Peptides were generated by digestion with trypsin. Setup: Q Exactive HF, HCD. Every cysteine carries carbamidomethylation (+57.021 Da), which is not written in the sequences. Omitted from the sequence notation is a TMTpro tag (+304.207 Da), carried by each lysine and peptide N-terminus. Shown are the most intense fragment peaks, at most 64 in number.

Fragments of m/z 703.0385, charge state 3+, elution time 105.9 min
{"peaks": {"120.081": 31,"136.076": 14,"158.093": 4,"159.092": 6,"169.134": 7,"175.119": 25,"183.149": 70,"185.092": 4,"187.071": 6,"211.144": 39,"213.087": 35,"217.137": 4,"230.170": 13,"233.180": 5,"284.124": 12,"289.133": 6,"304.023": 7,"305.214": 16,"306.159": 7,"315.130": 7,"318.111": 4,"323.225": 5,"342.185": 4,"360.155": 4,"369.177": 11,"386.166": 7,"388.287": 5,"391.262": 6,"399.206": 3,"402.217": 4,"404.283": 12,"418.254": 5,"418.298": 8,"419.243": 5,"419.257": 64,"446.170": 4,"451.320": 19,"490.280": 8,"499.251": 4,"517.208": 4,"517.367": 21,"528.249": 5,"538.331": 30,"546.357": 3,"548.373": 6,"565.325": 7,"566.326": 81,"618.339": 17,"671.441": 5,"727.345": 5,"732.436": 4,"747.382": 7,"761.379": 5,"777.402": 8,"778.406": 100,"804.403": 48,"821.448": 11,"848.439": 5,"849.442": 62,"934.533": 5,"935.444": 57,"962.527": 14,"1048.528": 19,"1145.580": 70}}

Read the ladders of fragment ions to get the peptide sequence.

From precursor m/z 703.0385 and charge 3+, the neutral mass comes to 2106.094 Da.

Start at 19.018 (water plus a proton) and follow the y series from the C-terminus:
y1 175.119: +156.101 = R
y2 306.159: +131.040 = M
y3 419.243: +113.084 = L/I
y4 490.280: +71.037 = A
y5 618.339: +128.059 = Q
y6 747.382: +129.043 = E
y7 804.403: +57.021 = G
y8 935.444: +131.041 = M
y9 1048.528: +113.084 = L/I
y10 1145.580: +97.052 = P
Interval from the last y ion to the full peptide (MH+): 961.52 = residues left unassigned

b series, read from the N-terminus, starting from a proton (1.007):
b1 419.257: +418.250 = N with the terminal +304.21
b2 566.326: +147.069 = F
b4 778.406: +212.080 = a gap consistent with D + P
b5 849.442: +71.036 = A
b6 962.527: +113.085 = L/I

What the steps support is NF{212.080}ALPLMGEQALMR; they leave the rest open. L stands for leucine or isoleucine, which have the same mass.

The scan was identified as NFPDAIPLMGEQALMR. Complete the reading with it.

212.080: PD, 212.080 by calculation
Total: 2106.093 Da calculated, 2106.094 Da from the precursor.

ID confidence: near certain, 99%
Labelled peaks:
- y1, 175.119
- y2, 306.159
- y3, 419.243
- y4, 490.280
- y5, 618.339
- y6, 747.382
- y7, 804.403
- y8, 935.444
- y9, 1048.528
- y10, 1145.580
- b1, 419.257
- b2, 566.326
- b4, 778.406
- b5, 849.442
- b6, 962.527
- y1-NH3, 158.093
- y2-NH3, 289.133
- y3-NH3, 402.217
- b4-NH3, 761.379
- a1, 391.262
- a2, 538.331
- a5, 821.448
- a6, 934.533
- internal IP-CO, 183.149
- internal PD-CO, 185.092
- internal DA, 187.071
- internal IP, 211.144
- internal PD, 213.087
- internal PDA, 284.124
- internal GEQ, 315.130
- internal MGE, 318.111
- internal PLM, 342.185
- internal FPD, 360.155
- internal GEQA, 386.166
- internal PLMG, 399.206
- internal MGEQ, 446.170
- internal PLMGE, 528.249
- imm F, 120.081
- intact tag, 305.214